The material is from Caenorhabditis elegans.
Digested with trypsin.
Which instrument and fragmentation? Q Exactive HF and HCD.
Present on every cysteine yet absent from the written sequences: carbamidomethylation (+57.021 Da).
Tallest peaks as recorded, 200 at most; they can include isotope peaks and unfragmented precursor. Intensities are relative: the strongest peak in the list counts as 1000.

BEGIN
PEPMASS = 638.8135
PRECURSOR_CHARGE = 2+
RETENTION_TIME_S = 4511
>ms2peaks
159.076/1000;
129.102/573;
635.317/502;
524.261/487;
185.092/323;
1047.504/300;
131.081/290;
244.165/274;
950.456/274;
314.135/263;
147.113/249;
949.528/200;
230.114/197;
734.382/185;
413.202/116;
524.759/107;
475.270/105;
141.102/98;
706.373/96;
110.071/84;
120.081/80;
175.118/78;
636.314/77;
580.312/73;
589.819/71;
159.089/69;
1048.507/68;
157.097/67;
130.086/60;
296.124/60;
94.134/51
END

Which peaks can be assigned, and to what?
{"147.113": "y1 +K", "244.165": "y2 +P", "635.317": "y5 +PLT[+79.9663]", "734.382": "y6 +V", "950.456": "y8 +SE", "1047.504": "y9 +P", "524.261": "y9++", "159.076": "b2 +SA", "230.114": "b3 +A", "129.102": "y1-H2O", "130.086": "y1-NH3", "949.528": "y9-H3PO4", "475.270": "y9-H3PO4++", "131.081": "a2", "589.819": "prec-H3PO4++", "157.097": "internal PS-CO", "185.092": "internal PS", "296.124": "internal PSE-H2O", "314.135": "internal PSE", "413.202": "internal PSEV", "524.759": "y9++ iso1", "1048.507": "y9 iso1"}

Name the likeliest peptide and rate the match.
SAAPSEVPLT[+79.9663]PK
Confidence: 99%

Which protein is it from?
Aggrecan core protein (CELE_T23E7.2, H2KZS2), residues 339 to 350.

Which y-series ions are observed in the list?
y1, y2, y5, y6, y8 and y9.

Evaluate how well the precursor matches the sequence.
+1.0 ppm, based on a calculated m/z of 638.8129.